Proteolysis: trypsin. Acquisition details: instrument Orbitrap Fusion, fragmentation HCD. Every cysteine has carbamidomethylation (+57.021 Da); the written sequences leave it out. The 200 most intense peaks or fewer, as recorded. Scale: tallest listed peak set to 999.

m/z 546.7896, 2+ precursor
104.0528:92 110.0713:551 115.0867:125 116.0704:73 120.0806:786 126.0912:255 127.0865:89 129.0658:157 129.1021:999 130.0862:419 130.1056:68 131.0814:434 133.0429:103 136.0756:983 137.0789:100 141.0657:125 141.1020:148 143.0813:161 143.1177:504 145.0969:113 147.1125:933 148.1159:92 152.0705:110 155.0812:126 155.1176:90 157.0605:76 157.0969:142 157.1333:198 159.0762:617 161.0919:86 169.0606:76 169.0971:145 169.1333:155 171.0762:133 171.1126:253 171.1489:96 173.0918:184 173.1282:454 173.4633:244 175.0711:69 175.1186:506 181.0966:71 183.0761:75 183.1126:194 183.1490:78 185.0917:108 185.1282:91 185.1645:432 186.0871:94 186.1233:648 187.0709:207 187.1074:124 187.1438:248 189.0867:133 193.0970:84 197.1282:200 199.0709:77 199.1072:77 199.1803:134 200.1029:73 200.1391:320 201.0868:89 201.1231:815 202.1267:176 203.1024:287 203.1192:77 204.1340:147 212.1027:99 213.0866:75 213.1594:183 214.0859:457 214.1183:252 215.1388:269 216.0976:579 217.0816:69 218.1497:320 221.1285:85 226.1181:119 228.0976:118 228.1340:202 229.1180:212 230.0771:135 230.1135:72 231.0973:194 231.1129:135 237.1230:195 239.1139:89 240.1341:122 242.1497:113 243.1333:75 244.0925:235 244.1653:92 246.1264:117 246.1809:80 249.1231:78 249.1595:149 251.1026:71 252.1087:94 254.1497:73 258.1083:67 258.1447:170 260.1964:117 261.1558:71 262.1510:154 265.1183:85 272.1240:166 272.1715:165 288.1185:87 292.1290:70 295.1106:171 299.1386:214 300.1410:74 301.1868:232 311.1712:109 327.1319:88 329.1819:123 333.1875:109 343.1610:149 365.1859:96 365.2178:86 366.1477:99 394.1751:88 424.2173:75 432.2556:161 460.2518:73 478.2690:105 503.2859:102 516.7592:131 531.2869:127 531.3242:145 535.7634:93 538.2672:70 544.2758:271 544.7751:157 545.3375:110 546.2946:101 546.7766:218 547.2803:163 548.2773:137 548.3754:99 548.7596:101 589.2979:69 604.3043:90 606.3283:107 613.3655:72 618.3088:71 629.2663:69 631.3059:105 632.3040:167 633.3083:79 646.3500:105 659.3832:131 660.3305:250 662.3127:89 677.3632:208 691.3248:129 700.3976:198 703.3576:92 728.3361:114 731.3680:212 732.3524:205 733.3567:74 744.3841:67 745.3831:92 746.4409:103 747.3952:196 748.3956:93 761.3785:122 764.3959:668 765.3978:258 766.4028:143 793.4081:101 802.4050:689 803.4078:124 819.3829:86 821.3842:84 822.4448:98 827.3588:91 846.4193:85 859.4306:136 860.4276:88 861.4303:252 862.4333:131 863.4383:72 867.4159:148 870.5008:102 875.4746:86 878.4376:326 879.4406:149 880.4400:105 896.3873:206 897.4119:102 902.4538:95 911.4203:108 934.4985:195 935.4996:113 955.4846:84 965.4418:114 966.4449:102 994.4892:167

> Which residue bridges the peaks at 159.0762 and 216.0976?
The separation is 57.0214, consistent with glycine (G) at residue mass 57.0215.

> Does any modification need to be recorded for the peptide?
Yes. Modification entry: oxidation on M9.

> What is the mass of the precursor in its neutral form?
M = (m/z − 1.00728) × 2 = 1091.565 Da.

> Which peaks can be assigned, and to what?
129.1021 y(1)-H2O, 147.1125 y(1), 201.1231 y(2)-NH3, 764.3959 y(7), 159.0762 b(2), 216.0976 b(3), 131.0814 a(2), 130.0862 y(1)-NH3, 200.1391 y(2)-H2O, 218.1497 y(2), 765.3978 y(7) M+1, 301.1868 a(4), 677.3632 y(6), 700.3976 y(7)-CH4SO, 934.4985 y(9), 202.1267 y(2)-NH3 M+1, 258.1447 int(GLS), 766.4028 y(7) M+2, 141.0657 b(2)-H2O, 329.1819 b(4), 240.1341 int(GLS-H2O), 935.4996 y(9) M+1, 242.1497 int(AGL), 311.1712 b(4)-H2O, 606.3283 y(5), 478.2690 y(4), 870.5008 y(9)-CH4SO, 365.1859 y(3), 148.1159 y(1) M+1, 104.0528 Imm-M, 613.3655 y(6)-CH4SO, 589.2979 y(5)-NH3, 130.1056 y(1)-H2O M+1

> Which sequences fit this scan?
SAGLSAQLM[Oxidation]AK
P(correct): 99%

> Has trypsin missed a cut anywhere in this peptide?
The peptide contains none.

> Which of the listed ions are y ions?
y1, y2, y3, y4, y5, y6, y7 and y9.

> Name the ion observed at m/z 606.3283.
For m/z 606.3283, the assignment is y(5): the last 5 residues (QLMAK), charge 1+.